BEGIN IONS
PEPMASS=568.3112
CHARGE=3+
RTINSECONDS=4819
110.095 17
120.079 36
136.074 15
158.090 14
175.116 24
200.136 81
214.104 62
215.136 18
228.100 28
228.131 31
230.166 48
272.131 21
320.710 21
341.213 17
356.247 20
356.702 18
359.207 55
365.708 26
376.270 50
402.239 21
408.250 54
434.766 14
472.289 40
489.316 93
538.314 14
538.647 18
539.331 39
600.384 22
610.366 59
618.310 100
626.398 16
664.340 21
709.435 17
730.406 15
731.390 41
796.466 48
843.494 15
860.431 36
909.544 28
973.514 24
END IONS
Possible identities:
1. (+229.16)-EC(+57.02)LEVIPPC(+57.02)K(+229.16) | 0.80
Fragment annotation: b1 359.21, y1 376.27, cleaved tag 230.17, b5 860.43, y4^2 365.71, b6 973.51, y9-17^2 664.34, y4 730.41, y5 843.49

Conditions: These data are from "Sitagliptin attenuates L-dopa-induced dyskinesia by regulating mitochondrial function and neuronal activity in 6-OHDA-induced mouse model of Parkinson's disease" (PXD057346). The sample analysed here came from Mus musculus. Cleavage enzyme: trypsin. The peptide ions were fragmented by HCD; the mass spectrometer was Orbitrap Exploris 240.